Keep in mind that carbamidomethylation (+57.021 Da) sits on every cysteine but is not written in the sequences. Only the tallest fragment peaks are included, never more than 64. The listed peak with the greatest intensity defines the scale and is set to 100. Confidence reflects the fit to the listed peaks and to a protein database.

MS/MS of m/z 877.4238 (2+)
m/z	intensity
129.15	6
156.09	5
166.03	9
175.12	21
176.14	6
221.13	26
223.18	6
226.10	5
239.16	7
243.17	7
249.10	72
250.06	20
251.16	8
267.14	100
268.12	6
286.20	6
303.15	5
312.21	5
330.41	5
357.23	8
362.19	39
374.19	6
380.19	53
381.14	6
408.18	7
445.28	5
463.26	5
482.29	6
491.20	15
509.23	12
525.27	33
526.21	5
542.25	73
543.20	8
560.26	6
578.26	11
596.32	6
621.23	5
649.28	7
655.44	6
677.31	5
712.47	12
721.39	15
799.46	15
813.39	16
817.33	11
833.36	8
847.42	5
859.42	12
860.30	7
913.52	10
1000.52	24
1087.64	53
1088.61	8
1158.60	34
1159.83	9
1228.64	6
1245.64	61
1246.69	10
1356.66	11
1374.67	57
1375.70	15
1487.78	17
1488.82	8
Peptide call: EHLESASSNSGIPAAQR [99%]
Modifications: none | Molecular formula: C71H116N24O28 | Precursor error: -3.4 ppm | Bonds covered: 15 of 16 | Neutral mass: 1752.833 Da
Peak labels: 175.12 (y1) | 239.16 (a2) | 249.10 (b2-18) | 267.14 (b2) | 286.20 (y2-17) | 303.15 (y2) | 357.23 (y3-17) | 362.19 (b3-18) | 374.19 (y3) | 380.19 (b3) | 381.14 (b3+i) | 445.28 (y4) | 491.20 (b4-18) | 509.23 (b4) | 525.27 (y5-17) | 526.21 (y5-17+i) | 542.25 (y5) | 543.20 (y5+i) | 578.26 (b5-18) | 596.32 (b5) | 649.28 (b6-18) | 655.44 (y6) | 712.47 (y7) | 799.46 (y8) | 813.39 (a8 or y16(2+)) | 913.52 (y9) | 1000.52 (y10) | 1087.64 (y11) | 1088.61 (y11+i) | 1158.60 (y12) | 1228.64 (y13-17) | 1245.64 (y13) | 1246.69 (y13+i) | 1356.66 (y14-18) | 1374.67 (y14) | 1375.70 (y14+i) | 1487.78 (y15) | 1488.82 (y15+i)

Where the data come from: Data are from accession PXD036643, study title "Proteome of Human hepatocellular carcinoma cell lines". Sample origin: Homo sapiens. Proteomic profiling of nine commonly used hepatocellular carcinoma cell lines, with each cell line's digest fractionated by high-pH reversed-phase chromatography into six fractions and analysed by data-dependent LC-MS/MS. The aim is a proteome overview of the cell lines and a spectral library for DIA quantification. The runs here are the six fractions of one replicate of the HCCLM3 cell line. Experimental condition: run type: fraction series; strain: HCCLM3; material: cultured cells; health: hepatocellular carcinoma; medium: DMEM with 10% fetal bovine serum; extract: whole-cell lysate tryptic peptides, high-pH reversed-phase fractionated; fraction: 2. Protein cleavage by trypsin. Instrument and fragmentation method: Q Exactive HF, HCD. Fragment tolerance: 0.5 m/z.